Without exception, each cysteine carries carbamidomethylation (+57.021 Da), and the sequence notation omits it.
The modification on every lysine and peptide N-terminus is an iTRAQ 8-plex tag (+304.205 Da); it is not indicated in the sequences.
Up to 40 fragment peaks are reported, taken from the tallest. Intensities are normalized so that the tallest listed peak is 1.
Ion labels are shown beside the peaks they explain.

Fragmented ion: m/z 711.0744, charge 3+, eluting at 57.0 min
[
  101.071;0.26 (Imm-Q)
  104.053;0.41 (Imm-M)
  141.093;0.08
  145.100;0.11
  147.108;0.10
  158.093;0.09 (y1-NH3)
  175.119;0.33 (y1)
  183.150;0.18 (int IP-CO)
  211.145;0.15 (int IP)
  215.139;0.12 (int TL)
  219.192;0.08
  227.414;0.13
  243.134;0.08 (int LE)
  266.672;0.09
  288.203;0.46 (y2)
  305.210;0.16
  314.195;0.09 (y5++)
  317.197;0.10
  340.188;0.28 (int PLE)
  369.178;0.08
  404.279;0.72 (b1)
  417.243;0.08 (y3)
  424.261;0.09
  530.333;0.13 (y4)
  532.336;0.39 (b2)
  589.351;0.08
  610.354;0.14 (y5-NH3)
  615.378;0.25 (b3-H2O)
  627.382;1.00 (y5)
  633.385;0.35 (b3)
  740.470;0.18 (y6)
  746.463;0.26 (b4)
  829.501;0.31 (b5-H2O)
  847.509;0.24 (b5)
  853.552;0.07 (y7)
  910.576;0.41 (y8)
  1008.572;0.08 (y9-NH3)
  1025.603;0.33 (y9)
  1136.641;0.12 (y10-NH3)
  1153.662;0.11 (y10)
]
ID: VQTLTMQDGLIPLEIR 0.99
Formula: C87[13C]7H163N24[15N]O28S
Precursor mass error: -0.5 ppm
Observed mass: 2130.201 Da

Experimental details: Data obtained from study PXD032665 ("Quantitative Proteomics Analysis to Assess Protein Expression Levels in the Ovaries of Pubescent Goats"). Organism: Capra hircus. Sample conditions: strain: Anhui white goat; material: ovary; itraq mix: prepubertal and pubertal ovaries. Digest: trypsin. Analysis was carried out on Q Exactive HF.